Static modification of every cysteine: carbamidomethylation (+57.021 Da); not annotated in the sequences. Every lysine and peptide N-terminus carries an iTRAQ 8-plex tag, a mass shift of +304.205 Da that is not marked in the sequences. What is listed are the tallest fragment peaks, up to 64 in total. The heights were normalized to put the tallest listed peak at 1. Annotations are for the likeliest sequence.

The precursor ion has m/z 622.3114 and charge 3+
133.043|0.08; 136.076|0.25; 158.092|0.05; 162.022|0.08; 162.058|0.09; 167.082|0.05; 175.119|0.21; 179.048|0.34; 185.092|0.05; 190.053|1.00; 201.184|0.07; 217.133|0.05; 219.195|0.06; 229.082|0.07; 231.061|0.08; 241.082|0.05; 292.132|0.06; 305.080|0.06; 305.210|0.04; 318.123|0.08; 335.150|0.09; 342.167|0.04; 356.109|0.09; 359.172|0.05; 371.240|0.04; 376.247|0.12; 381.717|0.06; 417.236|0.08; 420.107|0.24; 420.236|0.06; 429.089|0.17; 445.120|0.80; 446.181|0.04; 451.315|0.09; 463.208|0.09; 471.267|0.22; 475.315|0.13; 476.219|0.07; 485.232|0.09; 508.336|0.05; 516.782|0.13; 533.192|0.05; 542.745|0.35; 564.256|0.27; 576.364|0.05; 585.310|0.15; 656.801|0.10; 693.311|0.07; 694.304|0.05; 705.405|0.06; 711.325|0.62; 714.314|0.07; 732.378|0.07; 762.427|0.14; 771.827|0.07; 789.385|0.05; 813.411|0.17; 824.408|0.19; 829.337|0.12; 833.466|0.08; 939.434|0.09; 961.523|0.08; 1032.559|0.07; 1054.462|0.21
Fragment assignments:
| m/z | ion |
|---|---|
| 133.043 | C(cam) immonium |
| 179.048 | y1 |
| 292.132 | y2 |
| 305.210 | intact tag |
| 376.247 | b1 |
| 475.315 | b2 |
| 476.219 | y4 |
| 576.364 | b3 |
| 705.405 | b4 |
| 762.427 | b5 |
| 833.466 | b6 |
| 961.523 | b7 |
| 1032.559 | b8 |
Rank 1: AVTEGAQAVEEPSIC, probability 90%
Precursor error: -3.6 ppm
Intensity explained: 15%
Protein match: NADH-ubiquinone oxidoreductase 75 kDa subunit, mitochondrial (Ndufs1, Q66HF1)
Protein positions: 713-727
Neutral mass: 1863.912 Da

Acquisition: Source species: Rattus rattus. The sample: material: INS-1E insulinoma cells; strain: INS-1E. Peptides were generated by digestion with trypsin. Measured on LTQ Orbitrap Velos (HCD).